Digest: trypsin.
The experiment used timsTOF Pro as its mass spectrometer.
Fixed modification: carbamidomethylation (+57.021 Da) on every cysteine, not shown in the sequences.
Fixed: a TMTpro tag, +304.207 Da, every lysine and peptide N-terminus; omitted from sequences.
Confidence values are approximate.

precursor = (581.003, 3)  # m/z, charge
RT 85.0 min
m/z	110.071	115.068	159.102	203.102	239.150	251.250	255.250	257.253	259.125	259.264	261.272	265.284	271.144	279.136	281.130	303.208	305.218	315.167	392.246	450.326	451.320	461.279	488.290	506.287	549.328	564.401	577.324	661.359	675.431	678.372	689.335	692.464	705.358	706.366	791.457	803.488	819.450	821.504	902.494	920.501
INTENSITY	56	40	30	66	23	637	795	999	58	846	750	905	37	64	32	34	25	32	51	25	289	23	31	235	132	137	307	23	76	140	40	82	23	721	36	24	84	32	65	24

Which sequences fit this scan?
{"SNAELTEQIK": "confident, 99%"}

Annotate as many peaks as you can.
706.366,b4
577.324,b3
451.320,y1
506.287,b2
678.372,a4
564.401,y2
549.328,a3
819.450,b5
692.464,y3
675.431,y3-NH3
902.494,b6-H2O
392.246,b1
689.335,b4-NH3
791.457,a5
821.504,y4
920.501,b6
803.488,y4-H2O

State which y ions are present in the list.
y1, y2, y3 and y4.

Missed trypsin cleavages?
It has none.